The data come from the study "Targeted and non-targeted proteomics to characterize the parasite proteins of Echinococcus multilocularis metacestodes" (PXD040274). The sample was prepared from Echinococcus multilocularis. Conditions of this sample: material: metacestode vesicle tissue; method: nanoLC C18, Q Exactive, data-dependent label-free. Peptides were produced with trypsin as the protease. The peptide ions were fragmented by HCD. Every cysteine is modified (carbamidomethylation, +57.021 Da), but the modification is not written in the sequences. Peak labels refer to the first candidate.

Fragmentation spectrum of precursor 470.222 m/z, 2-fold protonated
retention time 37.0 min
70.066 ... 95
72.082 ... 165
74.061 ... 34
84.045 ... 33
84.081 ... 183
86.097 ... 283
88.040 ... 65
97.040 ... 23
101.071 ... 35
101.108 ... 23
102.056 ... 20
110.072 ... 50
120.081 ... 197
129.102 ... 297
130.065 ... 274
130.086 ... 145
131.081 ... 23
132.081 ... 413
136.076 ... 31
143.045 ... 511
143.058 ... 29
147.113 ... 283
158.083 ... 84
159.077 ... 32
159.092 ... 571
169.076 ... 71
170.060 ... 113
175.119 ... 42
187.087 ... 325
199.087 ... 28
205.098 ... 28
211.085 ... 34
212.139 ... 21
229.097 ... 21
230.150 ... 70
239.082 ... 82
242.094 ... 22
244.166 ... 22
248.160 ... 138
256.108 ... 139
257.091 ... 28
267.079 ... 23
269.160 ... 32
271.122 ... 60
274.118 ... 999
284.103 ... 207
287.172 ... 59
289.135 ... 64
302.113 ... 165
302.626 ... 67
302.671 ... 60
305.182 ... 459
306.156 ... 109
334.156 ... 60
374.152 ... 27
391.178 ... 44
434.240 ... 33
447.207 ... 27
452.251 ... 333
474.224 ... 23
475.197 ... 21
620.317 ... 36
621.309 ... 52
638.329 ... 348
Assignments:
  147.113 y1
  248.160 y2
  305.182 y3
  452.251 y4
  638.329 y5
  302.113 b2
  129.102 y1-H2O
  130.086 y1-NH3
  230.150 y2-H2O
  287.172 y3-H2O
  434.240 y4-H2O
  620.317 y5-H2O
  284.103 b2-H2O
  88.040 a1
  274.118 a2
  131.081 internal-GT-CO
  159.077 internal-GT
  205.098 internal-FG
  334.156 internal-WF
  391.178 internal-WFG
  74.061 Imm-T
  84.081 Imm-K-NH3
  101.108 Imm-K
  120.081 Imm-F
  159.092 Imm-W
Best candidate: DWWFGTK
Confidence: 0.99
Mods: none
Elemental formula: C47H58N10O11
Bond coverage: 5 of 6
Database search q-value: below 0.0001